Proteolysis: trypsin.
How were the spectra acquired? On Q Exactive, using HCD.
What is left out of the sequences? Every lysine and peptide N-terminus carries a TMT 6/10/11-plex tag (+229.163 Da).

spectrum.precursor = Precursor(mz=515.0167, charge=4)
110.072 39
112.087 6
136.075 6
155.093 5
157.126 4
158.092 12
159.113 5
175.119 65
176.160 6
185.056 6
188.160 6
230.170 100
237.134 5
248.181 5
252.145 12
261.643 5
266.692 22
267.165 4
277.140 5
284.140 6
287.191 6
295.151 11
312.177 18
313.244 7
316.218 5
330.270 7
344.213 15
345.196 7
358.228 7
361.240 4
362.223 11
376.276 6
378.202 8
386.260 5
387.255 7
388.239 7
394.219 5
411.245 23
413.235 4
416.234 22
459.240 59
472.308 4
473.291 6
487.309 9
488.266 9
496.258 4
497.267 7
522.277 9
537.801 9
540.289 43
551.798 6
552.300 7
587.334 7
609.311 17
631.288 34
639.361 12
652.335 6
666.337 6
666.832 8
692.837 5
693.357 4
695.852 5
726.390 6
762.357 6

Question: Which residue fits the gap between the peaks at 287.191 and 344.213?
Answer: Gap 57.022: glycine (G), residue mass 57.021.

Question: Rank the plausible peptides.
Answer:
- GGDGDNKDNSVEVHR, probability 0.99

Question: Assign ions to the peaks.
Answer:
cleaved tag 230.17
y1 175.12
b3 459.24
y4 540.29
imm. H 110.07
b5 631.29
y3 411.25
y2 312.18
b8++ 609.31
b2 344.21
y1-NH3 158.09
y5 639.36
y2-NH3 295.15
y4-H2O 522.28
b9++ 13C 666.83
internal-DNK 587.33
b7++ 13C 552.30
b1 287.19
b9++ 666.34
internal-KD 473.29
y6 726.39
b7++ 551.80
imm. R-NH3 112.09
internal-VH 237.13
y3-NH3 394.22
a2 316.22
y4-H2O++ 261.64
internal-NK 472.31